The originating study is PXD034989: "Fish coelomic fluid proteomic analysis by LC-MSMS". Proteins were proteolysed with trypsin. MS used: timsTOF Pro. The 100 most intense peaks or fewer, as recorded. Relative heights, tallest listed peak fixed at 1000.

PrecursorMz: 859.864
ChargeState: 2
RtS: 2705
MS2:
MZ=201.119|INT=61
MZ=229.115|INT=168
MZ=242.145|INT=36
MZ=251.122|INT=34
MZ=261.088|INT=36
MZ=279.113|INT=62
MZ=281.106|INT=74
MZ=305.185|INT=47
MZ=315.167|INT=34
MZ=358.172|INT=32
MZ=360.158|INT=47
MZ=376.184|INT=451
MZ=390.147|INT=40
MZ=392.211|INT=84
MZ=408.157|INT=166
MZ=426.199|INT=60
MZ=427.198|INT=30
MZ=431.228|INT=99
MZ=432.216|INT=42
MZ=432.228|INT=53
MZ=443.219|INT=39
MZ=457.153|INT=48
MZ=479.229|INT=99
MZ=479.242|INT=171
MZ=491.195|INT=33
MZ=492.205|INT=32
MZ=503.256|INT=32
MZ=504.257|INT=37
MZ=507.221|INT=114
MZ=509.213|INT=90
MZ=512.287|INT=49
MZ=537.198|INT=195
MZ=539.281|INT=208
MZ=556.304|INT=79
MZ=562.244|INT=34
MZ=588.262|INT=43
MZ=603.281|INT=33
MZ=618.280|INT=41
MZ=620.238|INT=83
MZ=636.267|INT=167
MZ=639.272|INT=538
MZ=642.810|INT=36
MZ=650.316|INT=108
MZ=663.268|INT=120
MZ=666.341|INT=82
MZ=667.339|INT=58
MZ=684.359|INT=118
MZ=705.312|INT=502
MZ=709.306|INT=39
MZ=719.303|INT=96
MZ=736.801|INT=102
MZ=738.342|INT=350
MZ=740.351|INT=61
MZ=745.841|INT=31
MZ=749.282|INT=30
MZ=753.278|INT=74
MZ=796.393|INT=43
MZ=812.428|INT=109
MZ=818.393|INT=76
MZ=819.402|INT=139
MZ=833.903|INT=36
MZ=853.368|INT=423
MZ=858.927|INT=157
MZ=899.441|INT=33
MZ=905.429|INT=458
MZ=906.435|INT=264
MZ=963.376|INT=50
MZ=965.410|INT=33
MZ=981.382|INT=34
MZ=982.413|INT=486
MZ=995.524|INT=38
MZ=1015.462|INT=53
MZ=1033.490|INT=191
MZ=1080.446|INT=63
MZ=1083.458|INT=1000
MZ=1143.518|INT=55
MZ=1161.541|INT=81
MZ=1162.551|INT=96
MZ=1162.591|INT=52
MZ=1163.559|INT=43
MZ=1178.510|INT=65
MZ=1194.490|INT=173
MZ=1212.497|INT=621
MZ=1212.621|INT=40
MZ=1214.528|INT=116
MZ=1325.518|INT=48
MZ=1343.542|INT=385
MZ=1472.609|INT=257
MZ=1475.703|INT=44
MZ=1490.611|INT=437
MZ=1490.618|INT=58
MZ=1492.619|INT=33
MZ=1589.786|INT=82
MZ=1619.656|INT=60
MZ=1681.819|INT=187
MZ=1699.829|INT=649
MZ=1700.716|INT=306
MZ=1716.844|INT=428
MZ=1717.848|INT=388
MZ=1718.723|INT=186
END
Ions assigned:
1083.458	y(10)+
1212.497	y(11)+
639.272	y(6)+
982.413	y(9)+
376.184	b(3)+
1490.611	y(13)+
853.368	y(8)+
1343.542	y(12)+
738.342	y(7)+
1472.609	y(13)-H2O+
537.198	int(EFME)
1718.723	precursor+
1194.490	y(11)-H2O+
479.242	y(5)+
229.115	b(2)+
636.267	b(5)+
408.157	int(EFM)
663.268	y(12)-H2O++
507.221	b(4)+
736.801	y(13)-H2O++
479.229	a(4)+
719.303	b(6)-H2O+
392.211	y(4)+
1080.446	b(9)+
279.113	int(FM)
201.119	a(2)+
1619.656	y(14)+
963.376	b(8)-H2O+
1325.518	y(12)-H2O+
305.185	y(3)+
390.147	int(EFM-H2O)
261.088	int(ME)
251.122	int(FM-CO)
981.382	b(8)+
358.172	b(3)-H2O+
Peptide matches:
1) VEFMETEDVC(cam)SSASK (prob. 0.99)
PTMs: carbamidomethylation on C10
Chemical formula: C70H111N17O29S2
Bonds covered: 12 of 14
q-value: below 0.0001
Precursor neutral mass: 1717.713 Da
Order taken from the database: A13-K15
Probable co-eluting peptide: QISNLQQSISDAEQR, 2+, precursor 858.93. Ions: y(3)+ 432.216, b(4)+ 443.219, y(4)+ 503.256, b(5)+ 556.304, y(5)+ 618.280, b(6)+ 684.359, y(6)+ 705.312, y(7)+ 818.393, y(8)+ 905.429, y(9)+ 1033.490, y(10)+ 1161.541, y(13)+ 1475.703